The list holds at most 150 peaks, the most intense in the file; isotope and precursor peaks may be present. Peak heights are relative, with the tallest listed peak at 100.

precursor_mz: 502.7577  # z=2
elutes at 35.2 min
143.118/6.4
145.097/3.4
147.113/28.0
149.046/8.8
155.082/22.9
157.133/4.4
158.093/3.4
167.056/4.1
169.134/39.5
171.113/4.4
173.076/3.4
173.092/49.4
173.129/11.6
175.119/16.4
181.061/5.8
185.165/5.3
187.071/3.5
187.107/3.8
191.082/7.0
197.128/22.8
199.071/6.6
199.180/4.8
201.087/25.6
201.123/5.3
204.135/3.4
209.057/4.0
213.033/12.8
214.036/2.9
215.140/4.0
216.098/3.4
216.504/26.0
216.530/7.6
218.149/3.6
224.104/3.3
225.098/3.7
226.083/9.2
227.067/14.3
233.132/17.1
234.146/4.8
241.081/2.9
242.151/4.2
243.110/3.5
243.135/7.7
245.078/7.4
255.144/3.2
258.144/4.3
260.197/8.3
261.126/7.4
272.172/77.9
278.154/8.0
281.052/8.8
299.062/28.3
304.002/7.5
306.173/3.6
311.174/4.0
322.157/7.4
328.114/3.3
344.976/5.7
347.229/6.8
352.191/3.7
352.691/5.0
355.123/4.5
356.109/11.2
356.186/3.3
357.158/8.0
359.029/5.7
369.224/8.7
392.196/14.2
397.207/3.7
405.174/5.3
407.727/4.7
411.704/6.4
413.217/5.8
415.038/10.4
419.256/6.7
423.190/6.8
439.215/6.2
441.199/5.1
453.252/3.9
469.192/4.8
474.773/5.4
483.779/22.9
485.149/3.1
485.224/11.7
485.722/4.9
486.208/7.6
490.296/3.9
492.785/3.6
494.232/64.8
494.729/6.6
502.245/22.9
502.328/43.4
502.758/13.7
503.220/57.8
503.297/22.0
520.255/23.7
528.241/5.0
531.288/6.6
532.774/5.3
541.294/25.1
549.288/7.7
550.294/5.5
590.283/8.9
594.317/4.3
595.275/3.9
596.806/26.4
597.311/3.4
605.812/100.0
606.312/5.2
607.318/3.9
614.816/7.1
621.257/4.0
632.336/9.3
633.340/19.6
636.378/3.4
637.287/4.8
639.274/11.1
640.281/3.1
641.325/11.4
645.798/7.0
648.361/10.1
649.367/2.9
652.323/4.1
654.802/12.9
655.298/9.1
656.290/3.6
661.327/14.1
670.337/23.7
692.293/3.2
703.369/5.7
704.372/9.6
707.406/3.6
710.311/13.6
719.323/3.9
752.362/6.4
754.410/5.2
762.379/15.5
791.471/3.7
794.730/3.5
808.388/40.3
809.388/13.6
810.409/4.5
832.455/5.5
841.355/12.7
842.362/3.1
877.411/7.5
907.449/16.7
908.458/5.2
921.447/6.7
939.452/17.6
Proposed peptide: PVC(+57.02)VSDSLK [very likely, 90%]
Mods: carbamidomethylation on C3
Chemical formula: C42H73N11O15S
Mass error: +0.0 ppm
Intensity explained: 14%
Protein's organism: Bos taurus
Neutral mass: 1003.501 Da
Order not shown by the fragments: S5-D6
Ion assignments:
* 147.113 = y1
* 169.134 = a2
* 197.128 = b2
* 260.197 = y2
* 347.229 = y3
* 357.158 = b3
* 502.758 = parent^2+
* 549.288 = y5
* 550.294 = y5 isotope
* 648.361 = y6
* 649.367 = y6 isotope
* 808.388 = y7
* 809.388 = y7 isotope
* 907.449 = y8
* 908.458 = y8 isotope

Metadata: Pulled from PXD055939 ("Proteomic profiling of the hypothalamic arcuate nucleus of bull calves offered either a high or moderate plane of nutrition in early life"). The origin of the sample is Bos taurus. Sample conditions: material: hypothalamic arcuate nucleus. Digestion was done with trypsin. Mass spectrometer: Q Exactive HF. Fragmentation method: HCD.